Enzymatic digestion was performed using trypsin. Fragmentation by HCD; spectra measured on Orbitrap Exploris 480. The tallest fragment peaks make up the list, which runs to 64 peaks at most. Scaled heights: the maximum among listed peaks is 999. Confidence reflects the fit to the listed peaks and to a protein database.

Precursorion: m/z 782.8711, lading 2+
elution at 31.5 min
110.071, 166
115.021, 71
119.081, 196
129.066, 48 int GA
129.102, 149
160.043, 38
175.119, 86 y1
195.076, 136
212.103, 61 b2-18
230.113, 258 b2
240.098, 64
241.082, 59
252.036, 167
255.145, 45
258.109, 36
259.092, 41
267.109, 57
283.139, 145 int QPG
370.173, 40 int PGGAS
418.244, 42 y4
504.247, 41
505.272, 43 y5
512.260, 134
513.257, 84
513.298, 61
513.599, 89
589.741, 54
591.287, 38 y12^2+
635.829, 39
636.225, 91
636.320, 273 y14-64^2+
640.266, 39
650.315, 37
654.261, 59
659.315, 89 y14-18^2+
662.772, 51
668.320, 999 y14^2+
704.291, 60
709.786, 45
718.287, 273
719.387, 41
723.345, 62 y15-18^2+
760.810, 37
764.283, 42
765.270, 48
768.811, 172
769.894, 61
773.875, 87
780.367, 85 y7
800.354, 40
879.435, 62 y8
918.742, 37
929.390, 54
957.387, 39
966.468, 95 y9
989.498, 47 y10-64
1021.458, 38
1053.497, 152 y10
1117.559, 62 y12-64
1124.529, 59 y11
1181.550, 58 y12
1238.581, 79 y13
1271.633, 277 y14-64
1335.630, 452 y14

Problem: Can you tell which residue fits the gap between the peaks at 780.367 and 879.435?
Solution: Delta = 99.068; match: valine (V) (residue mass 99.068).

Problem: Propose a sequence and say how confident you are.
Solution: TQPGGASSVM(ox)QSAATR
Confidence in the match: 0.99
Other possibilities: none in contention

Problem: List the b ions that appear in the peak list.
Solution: b2.

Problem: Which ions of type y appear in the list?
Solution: y1, y4, y5, y7, y8, y9, y10, y11, y12, y13 and y14.

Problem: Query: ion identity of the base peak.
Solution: m/z 668.320 corresponds to y14^2+, i.e. the last 14 residues (PGGASSVMQSAATR), charge 2+.

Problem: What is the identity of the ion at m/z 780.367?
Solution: Ion y7 is the peak at m/z 780.367: the last 7 residues (MQSAATR), charge 1+.